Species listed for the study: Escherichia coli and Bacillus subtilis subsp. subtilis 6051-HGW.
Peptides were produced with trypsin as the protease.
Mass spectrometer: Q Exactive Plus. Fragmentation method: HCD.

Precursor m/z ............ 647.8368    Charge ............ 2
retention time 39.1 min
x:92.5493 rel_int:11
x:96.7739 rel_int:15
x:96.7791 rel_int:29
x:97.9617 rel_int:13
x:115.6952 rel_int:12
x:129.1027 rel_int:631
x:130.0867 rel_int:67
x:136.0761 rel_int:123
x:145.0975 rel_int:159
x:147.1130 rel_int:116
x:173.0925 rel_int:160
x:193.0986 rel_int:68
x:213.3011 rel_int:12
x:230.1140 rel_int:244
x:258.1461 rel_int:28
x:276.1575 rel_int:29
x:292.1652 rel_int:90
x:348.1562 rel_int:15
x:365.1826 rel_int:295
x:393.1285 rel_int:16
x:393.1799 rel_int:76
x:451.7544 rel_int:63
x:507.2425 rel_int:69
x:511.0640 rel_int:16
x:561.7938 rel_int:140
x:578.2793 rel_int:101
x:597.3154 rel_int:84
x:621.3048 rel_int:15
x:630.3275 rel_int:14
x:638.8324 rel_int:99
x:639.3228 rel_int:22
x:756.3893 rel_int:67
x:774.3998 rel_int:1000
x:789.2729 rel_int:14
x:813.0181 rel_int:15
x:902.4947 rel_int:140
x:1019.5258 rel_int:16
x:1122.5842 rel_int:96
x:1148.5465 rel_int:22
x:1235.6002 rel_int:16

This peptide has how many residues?
A total of 13 residues.

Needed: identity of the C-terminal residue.
Lysine [K].

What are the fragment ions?
147.1130 is y(1)+; 276.1575 is y(2)+; 507.2425 is y(5)+; 578.2793 is y(6)+; 774.3998 is y(8)+; 902.4947 is y(9)+; 451.7544 is y(9)++; 1122.5842 is y(11)+; 561.7938 is y(11)++; 597.3154 is y(12)++; 173.0925 is b(2)+; 230.1140 is b(3)+; 393.1799 is b(4)+; 1019.5258 is b(11)+; 1148.5465 is b(12)+; 129.1027 is y(1)-H2O+; 130.0867 is y(1)-NH3+; 258.1461 is y(2)-H2O+; 756.3893 is y(8)-H2O+; 145.0975 is a(2)+; 365.1826 is a(4)+; 638.8324 is prec-H2O++; 639.3228 is prec-NH3++; 292.1652 is int(YK); 136.0761 is Y immonium

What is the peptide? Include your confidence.
- TAGYKPVASGSEK 0.99

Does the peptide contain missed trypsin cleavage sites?
None present.

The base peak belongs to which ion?
The peak at m/z 774.3998 is assigned to y(8)+, which represents the last 8 residues (PVASGSEK), charge 1+.